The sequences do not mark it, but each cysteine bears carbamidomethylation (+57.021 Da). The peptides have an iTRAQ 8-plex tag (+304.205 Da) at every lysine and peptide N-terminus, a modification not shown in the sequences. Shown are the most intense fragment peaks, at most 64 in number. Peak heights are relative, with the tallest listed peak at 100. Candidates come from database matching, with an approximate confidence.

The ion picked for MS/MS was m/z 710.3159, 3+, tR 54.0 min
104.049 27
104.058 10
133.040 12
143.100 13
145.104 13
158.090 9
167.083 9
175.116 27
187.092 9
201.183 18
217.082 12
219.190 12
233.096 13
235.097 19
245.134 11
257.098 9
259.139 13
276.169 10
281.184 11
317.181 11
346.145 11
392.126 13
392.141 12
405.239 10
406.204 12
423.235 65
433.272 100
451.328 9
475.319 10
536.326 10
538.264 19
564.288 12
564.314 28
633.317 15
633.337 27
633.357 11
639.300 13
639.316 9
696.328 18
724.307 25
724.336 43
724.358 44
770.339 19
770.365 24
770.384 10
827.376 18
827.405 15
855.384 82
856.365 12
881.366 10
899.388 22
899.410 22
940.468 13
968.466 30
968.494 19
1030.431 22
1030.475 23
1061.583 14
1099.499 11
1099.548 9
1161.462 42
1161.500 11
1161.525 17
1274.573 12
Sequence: QMCMIMMEMTDFTR
Estimated probability: 0.99
Modifications: only the fixed ones
Share of listed intensity explained: 52%
Bonds covered: 13 of 13
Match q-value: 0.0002
Protein match: Catenin alpha 1 (CTNNA1, A0ABI7ZCV9)
Precursor neutral mass: 2127.926 Da
Stretches of unproven order: none
Fragment matches:
433.27 → b1
855.38 → b4
423.24 → y3
724.34 → b3
1161.46 → y9
968.47 → b5
564.31 → b2
175.12 → y1
899.39 → y7
1030.43 → y8
770.34 → y6
538.26 → y4
259.14 → y2-NH3
940.47 → a5
233.10 → internal MT
1274.57 → y10
217.08 → internal TD
406.20 → y3-NH3
245.13 → internal MI
1099.50 → b6
536.33 → a2
276.17 → y2
881.37 → y7-H2O
639.32 → y5
158.09 → y1-NH3

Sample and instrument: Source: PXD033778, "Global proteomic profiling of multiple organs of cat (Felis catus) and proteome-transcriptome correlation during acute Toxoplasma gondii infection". The biological material was derived from Felis catus. Recorded for this sample: time: 7 days post-infection. Digest: trypsin. Measured on TripleTOF 5600.